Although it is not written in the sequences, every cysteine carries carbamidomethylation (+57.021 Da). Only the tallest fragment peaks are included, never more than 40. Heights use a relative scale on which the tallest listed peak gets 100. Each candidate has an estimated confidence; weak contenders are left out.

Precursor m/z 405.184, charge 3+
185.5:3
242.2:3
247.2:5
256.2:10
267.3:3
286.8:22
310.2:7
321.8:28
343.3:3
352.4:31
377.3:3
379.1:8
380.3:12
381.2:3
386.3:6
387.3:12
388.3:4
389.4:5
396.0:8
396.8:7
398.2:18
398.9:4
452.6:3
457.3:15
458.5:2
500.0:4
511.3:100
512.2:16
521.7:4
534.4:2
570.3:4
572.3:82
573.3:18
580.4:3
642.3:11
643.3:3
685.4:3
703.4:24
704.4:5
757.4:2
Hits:
1. HEMLMDFYK	99%
Chemical formula: C55H80N12O15S2 | Calculated monoisotopic mass: 1212.5308 Da | Explained intensity: 81% | Backbone bonds with an ion: 7 of 8 | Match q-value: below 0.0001 | Neutral mass: 1212.530 Da
Fragment matches: b4²⁺ (256.2) | b2 (267.3) | y4²⁺ (286.8) | y2 (310.2) | b5²⁺ (321.8) | y5²⁺ (352.4) | b6²⁺ (379.1) | b3 (398.2) | y3 (457.3) | y3 13C (458.5) | b4 (511.3) | b4 13C (512.2) | b8²⁺ (534.4) | y4 (572.3) | y4 13C (573.3) | b5 (642.3) | b5 13C (643.3) | y5-H2O (685.4) | y5 (703.4) | y5 13C (704.4) | b6 (757.4)

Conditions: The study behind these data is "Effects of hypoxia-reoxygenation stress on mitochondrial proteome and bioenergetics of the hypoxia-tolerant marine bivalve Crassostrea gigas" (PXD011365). The material is from Magallana gigas. Enzyme: trypsin. The method of fragmentation was CID. Low-resolution MS/MS; allow 0.5 m/z on fragment masses.